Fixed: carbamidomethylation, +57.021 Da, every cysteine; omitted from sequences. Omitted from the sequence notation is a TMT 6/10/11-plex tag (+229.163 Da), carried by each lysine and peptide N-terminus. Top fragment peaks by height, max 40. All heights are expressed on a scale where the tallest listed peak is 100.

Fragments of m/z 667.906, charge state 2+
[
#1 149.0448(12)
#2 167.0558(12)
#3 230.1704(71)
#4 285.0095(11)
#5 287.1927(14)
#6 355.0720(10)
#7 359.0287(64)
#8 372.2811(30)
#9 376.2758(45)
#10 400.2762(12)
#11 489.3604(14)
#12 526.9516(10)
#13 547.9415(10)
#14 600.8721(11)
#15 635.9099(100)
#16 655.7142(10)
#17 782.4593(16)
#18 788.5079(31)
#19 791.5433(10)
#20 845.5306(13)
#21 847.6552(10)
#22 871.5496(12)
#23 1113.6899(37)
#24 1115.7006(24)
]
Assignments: {"376.2758": "y1 +K", "489.3604": "y2 +I", "788.5079": "y5 +GEI", "287.1927": "b1 +G", "400.2762": "b2 +L", "871.5496": "y6-CH4SO", "782.4593": "b6-CH4SO", "372.2811": "a2", "635.9099": "precursor-CH4SO++", "230.1704": "tag ion"}
Best hit: GLM(+15.99)GEIIK [0.99]
Mods: oxidation on M3 | Monoisotopic mass: 1333.8045 Da | Share of listed intensity explained: 59% | Backbone bonds with an ion: 5 of 7

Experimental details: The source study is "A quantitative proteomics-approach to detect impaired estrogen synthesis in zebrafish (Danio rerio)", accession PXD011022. In terms of species, the sample is from Danio rerio. Experimental condition: material: testis; time: 21 days exposure. The enzyme used for digestion was trypsin. Note that the instrument was Q Exactive.